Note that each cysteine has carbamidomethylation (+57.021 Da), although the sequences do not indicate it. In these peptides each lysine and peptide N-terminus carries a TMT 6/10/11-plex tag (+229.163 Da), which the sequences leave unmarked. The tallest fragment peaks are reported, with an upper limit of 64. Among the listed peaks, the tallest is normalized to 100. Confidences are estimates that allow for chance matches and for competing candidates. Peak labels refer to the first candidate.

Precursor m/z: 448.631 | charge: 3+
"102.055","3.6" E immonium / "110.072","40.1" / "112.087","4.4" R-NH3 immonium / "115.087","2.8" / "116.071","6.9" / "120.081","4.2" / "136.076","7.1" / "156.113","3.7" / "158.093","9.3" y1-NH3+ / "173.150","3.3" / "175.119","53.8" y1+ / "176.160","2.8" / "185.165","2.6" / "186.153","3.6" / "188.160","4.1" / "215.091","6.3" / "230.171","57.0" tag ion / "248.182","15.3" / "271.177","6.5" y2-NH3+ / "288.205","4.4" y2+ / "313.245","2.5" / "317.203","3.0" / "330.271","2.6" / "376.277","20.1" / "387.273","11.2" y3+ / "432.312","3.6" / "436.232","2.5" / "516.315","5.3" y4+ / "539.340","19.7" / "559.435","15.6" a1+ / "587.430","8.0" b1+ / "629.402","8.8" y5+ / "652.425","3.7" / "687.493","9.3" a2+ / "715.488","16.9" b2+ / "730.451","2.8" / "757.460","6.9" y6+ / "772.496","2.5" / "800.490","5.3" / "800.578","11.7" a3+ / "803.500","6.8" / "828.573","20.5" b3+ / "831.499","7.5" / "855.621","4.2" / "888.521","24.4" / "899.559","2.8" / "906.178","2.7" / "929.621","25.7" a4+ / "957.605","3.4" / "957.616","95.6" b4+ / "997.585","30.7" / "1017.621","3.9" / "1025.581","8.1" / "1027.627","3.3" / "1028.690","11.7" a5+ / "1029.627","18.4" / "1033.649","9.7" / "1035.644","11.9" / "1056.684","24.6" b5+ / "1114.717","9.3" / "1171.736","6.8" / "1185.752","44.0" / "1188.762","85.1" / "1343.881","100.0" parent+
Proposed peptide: KQLEVIR
Match probability: 0.99
Share of listed intensity explained: 53% | Bond coverage: 6 of 6 | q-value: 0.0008 | Order not fixed by the main ion series: none

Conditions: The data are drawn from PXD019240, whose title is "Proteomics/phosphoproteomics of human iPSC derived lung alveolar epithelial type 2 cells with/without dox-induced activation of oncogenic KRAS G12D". Species sampled: Homo sapiens. Sample conditions: strain: iPSC line with NKX2-1 GFP and SFTPC tdTomato reporters; material: iPSC-derived alveolar epithelial type 2 cells; genotype: doxycycline-inducible KRAS G12D in AAVS1; extract: whole proteome; tmt mix: doxycycline vs vehicle. Enzyme: trypsin. Spectra from Q Exactive HF-X. Charge deconvolution was applied to those fragments whose charge was readable.